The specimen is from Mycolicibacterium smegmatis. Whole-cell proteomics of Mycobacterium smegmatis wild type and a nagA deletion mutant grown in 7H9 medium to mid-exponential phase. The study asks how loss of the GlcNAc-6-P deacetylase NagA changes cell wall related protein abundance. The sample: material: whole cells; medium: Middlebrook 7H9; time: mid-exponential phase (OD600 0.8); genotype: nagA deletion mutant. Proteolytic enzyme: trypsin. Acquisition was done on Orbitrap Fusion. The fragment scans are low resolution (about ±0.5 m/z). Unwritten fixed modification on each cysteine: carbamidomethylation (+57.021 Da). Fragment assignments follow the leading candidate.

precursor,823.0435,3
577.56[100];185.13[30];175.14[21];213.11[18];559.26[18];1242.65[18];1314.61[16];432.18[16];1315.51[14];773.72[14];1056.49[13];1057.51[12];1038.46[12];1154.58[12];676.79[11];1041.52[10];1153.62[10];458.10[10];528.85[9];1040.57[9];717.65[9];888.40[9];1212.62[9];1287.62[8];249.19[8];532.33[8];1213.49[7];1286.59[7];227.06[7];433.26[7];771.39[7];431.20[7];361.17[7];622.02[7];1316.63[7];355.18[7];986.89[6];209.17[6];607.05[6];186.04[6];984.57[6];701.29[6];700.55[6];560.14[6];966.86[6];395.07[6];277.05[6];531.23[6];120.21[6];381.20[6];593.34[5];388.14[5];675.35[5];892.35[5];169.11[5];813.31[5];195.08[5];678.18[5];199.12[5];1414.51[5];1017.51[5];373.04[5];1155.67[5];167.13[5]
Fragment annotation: 175.14: y1, 361.17: y3, 458.10: y4, 559.26: y5, 888.40: y8, 1056.49: y10, 528.85: y10 2+, 1153.62: y11, 577.56: y11 2+, 1038.46: b9, 593.34: b10 2+, 1314.61: b11, 892.35: b8-NH3, 120.21: imm(F), 560.14: y5 isotope, 1315.51: b11 isotope
Matches:
- GDEWRPAPEFEPPADVDTPADR (high)
PTMs: none
Molecular formula: C108H155N29O38
Precursor error: -0.0 ppm
Intensity explained: 40%